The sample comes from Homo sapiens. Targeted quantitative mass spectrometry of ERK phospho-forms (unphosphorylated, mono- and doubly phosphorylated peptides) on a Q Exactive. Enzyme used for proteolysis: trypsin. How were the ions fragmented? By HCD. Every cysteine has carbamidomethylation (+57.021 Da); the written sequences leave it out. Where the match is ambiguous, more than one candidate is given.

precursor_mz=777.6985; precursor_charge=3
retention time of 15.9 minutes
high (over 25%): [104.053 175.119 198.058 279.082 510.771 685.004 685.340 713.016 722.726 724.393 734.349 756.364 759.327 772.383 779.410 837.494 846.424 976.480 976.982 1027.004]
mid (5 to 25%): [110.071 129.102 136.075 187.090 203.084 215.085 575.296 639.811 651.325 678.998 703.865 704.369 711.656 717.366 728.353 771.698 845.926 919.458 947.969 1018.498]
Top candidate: M(+15.99)MTGGFFHKEEFRPNAPYR
Reliability: low, 50%
Could also be: MM(+15.99)TGGFFHKEEFRPNAPYR (low, 45%)
Protein match: 4-aminobutyrate aminotransferase, mitochondrial (ABAT, P80404)
Neutral mass: 2330.074 Da
Explained peaks, assuming the first: 175.119 is y1, 717.366 is y6, 510.771 is y8(2+), 575.296 is y9(2+), 639.811 is y10(2+), 703.865 is y11(2+), 772.383 is y12(2+), 845.926 is y13(2+), 919.458 is y14(2+), 947.969 is y15(2+), 976.480 is y16(2+), 651.325 is y16(3+), 1027.004 is y17(2+), 685.004 is y17(3+), 279.082 is b2, 1018.498 is y17-NH3(2+), 215.085 is b2-CH4SO, 756.364 is precursor-CH4SO(3+), 771.698 is precursor-H2O(3+), 104.053 is imm M, 110.071 is imm H, 136.075 is imm Y, 685.340 is y17(3+) M+1, 704.369 is y11(2+) M+1, 846.424 is y13(2+) M+1, 976.982 is y16(2+) M+1